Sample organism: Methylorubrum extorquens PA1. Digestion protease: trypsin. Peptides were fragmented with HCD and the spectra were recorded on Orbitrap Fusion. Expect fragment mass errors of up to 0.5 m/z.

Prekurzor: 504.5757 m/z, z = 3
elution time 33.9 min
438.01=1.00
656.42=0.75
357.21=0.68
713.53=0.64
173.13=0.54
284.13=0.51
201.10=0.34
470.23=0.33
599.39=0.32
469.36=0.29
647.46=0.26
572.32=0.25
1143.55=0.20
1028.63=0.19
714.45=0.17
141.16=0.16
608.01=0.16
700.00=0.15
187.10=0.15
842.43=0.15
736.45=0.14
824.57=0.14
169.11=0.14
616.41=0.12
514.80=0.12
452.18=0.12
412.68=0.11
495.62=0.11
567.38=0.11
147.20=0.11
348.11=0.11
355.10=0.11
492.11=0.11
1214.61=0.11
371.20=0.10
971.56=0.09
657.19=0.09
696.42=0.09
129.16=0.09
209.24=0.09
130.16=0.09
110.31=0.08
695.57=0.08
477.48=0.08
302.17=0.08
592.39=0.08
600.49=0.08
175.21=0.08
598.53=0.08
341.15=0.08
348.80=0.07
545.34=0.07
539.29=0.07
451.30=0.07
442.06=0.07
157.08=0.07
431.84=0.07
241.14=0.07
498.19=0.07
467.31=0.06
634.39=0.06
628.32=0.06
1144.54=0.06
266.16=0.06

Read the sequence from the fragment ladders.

At charge 3+, a precursor m/z of 504.5757 gives a neutral mass of 1510.705 Da.

From the C-terminus, the y series, with water plus one proton (19.018) as its origin:
y1 147.20: +128.18 = K/Q
y2 284.13: +136.93 = H
y3 355.10: +70.97 = A
y4 469.36: +114.26 = N
y5 616.41: +147.05 = F
y6 713.53: +97.12 = P
y7 842.43: +128.90 = E
y8 971.56: +129.13 = E
y9 1028.63: +57.07 = G
y10 1143.55: +114.92 = D
y11 1214.61: +71.06 = A
Final y -> MH+: 297.10 = a gap (could be C(+57.02) + H, in either order)

What the steps support is [297.10 Da]ADGEEPFNAH(K/Q); they leave the rest open.

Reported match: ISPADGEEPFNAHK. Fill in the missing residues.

297.10: ISP, 297.169 by calculation
The whole peptide comes to 1510.705 Da, against 1510.705 measured.

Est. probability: 0.99
Assignments:
110.31  imm. H
129.16  y1-H2O
147.20  y1
173.13  a2
201.10  b2
266.16  y2-H2O
284.13  y2
355.10  y3
357.21  y6++
438.01  y12+++
451.30  y4-H2O
469.36  y4
477.48  y8-H2O++
514.80  y9++
572.32  y10++
608.01  y11++
616.41  y5
647.46  y12-H2O++
656.42  y12++
696.42  y6-NH3
700.00  y13++
713.53  y6
714.45  y6 13C
842.43  y7
971.56  y8
1028.63  y9
1143.55  y10
1144.54  y10 13C
1214.61  y11